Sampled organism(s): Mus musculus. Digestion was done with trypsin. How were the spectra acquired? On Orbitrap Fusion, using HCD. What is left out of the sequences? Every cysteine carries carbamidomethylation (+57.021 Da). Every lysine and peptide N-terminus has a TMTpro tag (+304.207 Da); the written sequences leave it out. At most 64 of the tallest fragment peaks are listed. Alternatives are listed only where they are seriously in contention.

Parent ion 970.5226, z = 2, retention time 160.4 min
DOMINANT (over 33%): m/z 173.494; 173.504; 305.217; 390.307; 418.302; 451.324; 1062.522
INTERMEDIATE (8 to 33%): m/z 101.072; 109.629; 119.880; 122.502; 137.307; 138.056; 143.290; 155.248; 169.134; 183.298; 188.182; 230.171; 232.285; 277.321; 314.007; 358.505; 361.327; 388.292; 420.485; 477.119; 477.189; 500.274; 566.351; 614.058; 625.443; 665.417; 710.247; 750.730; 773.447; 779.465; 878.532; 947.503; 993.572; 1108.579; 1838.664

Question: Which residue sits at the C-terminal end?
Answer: The residue is lysine (K).

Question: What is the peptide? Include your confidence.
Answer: IWNNDDVNVDK (prob. 99%)

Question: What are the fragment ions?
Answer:
intact tag	305.22
a1	390.31
b1	418.30
y1	451.32
y2	566.35
y3	665.42
y4	779.47
y5	878.53
b5	947.50
y6	993.57
b6	1062.52
y7	1108.58